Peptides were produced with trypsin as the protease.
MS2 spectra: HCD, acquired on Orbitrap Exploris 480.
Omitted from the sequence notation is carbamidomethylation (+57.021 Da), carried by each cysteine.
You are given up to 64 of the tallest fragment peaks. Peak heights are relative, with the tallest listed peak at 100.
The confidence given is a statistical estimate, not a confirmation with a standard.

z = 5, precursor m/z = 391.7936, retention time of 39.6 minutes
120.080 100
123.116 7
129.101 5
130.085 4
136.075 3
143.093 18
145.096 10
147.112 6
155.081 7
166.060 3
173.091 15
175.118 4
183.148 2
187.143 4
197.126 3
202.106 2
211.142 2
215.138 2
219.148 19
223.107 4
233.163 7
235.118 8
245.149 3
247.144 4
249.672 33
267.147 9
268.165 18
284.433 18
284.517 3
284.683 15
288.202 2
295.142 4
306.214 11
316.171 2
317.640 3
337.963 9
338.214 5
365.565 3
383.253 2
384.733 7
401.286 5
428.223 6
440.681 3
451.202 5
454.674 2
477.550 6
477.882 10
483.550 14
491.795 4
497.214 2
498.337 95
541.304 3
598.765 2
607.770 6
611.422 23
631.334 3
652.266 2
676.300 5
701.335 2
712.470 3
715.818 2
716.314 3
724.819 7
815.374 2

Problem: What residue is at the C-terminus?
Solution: K (lysine).

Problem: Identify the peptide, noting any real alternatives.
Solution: IFFVPHFDHNCLSGHK, confident

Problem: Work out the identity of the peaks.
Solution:
  120.08 imm(F)
  129.10 y1-H2O
  130.09 y1-NH3
  147.11 y1
  233.16 a2
  267.15 y2-NH3
  428.22 y4
  451.20 y11^3
  483.55 y12^3
  497.21 PHFD internal
  541.30 y5
  598.77 y10-H2O^2
  607.77 y10^2
  676.30 y11^2
  701.34 y6
  715.82 y12-H2O^2
  716.31 y12-NH3^2
  724.82 y12^2
  815.37 y7

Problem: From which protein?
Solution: Fatty acid synthase (fasn-1, P91871), residues 1163 to 1178.

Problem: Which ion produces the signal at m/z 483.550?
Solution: The signal at m/z 483.550 is annotated y12^3: the last 12 residues (PHFDHNCLSGHK), charge 3+.

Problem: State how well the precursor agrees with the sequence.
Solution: Taking 391.7934 as the calculated m/z, the error equals +0.4 ppm.